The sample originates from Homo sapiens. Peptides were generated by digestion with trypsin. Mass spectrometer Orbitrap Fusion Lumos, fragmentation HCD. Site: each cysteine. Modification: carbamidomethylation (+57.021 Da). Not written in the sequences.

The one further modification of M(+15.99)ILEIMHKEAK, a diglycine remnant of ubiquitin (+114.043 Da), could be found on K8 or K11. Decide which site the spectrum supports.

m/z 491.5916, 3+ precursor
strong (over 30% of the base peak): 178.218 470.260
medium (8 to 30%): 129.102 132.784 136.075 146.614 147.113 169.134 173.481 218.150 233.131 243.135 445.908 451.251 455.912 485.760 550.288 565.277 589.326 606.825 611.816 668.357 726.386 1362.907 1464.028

The observation of y1 at 147.113 and y2 at 218.150 is consistent with K8 and inconsistent with K11. M(+15.99)ILEIMHK(+114.04)EAK, with K8 as the site.

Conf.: confident, 99%
Annotation: {"129.102": "y1-H2O", "147.113": "y1", "218.150": "y2", "233.131": "a2", "470.260": "precursor-CH4SO+++", "485.760": "y7++", "550.288": "y8++", "589.326": "y4", "606.825": "y9++", "726.386": "y5"}